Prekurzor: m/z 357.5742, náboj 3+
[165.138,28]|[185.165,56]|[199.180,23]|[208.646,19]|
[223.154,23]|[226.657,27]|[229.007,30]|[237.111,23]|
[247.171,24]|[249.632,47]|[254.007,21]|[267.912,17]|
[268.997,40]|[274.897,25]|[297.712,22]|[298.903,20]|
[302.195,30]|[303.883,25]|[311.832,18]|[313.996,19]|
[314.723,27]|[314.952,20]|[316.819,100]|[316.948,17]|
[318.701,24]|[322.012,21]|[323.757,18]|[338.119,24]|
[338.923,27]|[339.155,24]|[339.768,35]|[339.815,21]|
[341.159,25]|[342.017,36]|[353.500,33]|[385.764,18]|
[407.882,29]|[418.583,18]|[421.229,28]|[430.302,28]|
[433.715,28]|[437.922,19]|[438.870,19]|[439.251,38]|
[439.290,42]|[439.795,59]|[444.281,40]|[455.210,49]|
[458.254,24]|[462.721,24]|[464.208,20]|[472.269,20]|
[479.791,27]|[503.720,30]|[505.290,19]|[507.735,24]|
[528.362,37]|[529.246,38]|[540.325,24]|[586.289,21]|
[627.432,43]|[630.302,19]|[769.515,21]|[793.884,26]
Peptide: no peptide assigned
Precursor neutral mass: 1069.701 Da

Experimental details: Material from Homo sapiens was analysed. Experimental condition: treatment: vehicle (DMSO). Protein cleavage by trypsin. Acquisition details: instrument Orbitrap Fusion Lumos, fragmentation HCD.